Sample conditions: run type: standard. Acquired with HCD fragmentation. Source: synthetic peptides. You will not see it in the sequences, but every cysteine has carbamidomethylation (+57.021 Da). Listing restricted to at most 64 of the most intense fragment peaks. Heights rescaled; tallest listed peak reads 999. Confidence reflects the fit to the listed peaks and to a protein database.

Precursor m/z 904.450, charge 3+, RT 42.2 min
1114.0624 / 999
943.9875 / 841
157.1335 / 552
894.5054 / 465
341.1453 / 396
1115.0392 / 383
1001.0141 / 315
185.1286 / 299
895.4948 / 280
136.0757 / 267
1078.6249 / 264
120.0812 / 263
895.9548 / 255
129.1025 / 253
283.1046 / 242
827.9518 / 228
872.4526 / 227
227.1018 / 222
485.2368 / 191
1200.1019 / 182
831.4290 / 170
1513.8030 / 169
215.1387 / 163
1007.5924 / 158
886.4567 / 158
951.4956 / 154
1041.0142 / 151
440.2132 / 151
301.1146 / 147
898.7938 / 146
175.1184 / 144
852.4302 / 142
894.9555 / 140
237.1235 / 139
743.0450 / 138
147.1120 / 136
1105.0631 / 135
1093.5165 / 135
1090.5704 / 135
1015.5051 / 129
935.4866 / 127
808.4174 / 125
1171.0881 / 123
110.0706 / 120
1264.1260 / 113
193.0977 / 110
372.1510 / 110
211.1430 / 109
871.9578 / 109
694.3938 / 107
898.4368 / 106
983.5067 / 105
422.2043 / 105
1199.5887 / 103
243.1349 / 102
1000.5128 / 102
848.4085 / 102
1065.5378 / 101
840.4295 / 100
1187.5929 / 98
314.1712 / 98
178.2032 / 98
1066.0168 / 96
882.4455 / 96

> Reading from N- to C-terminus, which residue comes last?
K, that is, lysine.

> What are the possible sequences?
  ALEGNPENPEFNTGYAITVYRLDK | 99%

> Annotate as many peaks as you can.
1114.0624,y(19) 2+
943.9875,y(16) 2+
157.1335,a(2)
894.5054,y(7)
341.1453,int(NPE)
1001.0141,y(17) 2+
185.1286,b(2)
136.0757,immonium Y
1078.6249,y(9)
120.0812,immonium F
129.1025,y(1)-H2O
283.1046,int(EGN-H2O)
227.1018,int(PE)
485.2368,b(5)
1513.8030,y(13)
215.1387,int(IT)
1007.5924,y(8)
886.4567,y(15)-H2O 2+
301.1146,int(EGN)
147.1120,y(1)
1105.0631,y(19)-H2O 2+
935.4866,y(16)-NH3 2+
1171.0881,y(20) 2+
1264.1260,y(22) 2+
694.3938,y(5)
898.4368,prec-H2O 3+
1199.5887,y(21) 2+
243.1349,int(LE)
1065.5378,y(18) 2+
314.1712,b(3)

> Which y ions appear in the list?
y1, y5, y7, y8, y9, y13, y16, y17, y18, y19, y20, y21 and y22.